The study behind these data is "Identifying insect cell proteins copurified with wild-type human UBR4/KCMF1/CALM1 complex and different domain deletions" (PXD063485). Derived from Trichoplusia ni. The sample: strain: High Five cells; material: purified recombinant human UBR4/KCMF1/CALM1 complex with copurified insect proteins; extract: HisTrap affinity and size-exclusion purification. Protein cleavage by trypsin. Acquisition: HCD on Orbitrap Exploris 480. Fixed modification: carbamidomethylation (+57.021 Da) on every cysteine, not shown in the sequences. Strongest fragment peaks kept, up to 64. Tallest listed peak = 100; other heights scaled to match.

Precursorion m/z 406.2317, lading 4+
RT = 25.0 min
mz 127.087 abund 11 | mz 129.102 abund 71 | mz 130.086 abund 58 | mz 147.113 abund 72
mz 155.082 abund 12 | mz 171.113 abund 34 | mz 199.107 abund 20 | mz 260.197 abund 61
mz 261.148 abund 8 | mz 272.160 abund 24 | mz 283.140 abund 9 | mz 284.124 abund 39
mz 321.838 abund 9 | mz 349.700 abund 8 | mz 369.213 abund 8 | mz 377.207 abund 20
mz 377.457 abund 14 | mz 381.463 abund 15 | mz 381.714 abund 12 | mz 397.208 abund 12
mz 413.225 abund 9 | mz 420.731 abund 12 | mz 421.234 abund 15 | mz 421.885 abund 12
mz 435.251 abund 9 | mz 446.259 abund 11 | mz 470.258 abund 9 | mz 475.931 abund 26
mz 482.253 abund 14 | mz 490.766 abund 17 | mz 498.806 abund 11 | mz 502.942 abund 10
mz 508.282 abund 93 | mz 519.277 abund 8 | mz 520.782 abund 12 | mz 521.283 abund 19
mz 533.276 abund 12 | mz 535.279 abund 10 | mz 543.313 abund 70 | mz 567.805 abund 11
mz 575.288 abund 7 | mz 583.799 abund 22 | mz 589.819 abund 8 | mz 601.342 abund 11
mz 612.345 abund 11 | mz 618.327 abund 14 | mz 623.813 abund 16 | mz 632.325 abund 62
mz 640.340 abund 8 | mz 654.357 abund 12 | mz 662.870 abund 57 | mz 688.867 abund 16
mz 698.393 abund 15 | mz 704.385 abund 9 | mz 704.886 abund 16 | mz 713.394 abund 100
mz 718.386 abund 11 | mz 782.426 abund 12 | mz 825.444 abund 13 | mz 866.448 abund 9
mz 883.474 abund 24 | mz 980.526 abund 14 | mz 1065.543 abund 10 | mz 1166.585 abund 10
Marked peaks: 147.113 -> y1; 260.197 -> y2; 446.259 -> y4; 543.313 -> y5; 272.160 -> y5^2+; 825.444 -> y8; 413.225 -> y8^2+; 612.345 -> y11^2+; 662.870 -> y12^2+; 713.394 -> y13^2+; 475.931 -> y13^3+; 508.282 -> y14^3+; 381.463 -> y14^4+; 129.102 -> y1-18; 130.086 -> y1-17; 704.385 -> y13-18^2+; 704.886 -> y13-17^2+; 127.087 -> internal PG-28; 155.082 -> internal PG; 171.113 -> internal PT-28; 199.107 -> internal PT; 283.140 -> internal PGQ; 284.124 -> internal PGE; 397.208 -> internal PGEI; 698.393 -> internal PTTNRK; 381.714 -> y14^4+ isotope
Possible sequences:
* VPTTNRKPGQPGEIK (prob. 0.99)
PTMs: none | Formula: C70H120N22O22 | Calculated monoisotopic mass: 1620.8948 Da | Intensity explained: 63% | Bond coverage: 9 of 14 | Organism: Trichoplusia ni | Measured neutral mass: 1620.898 Da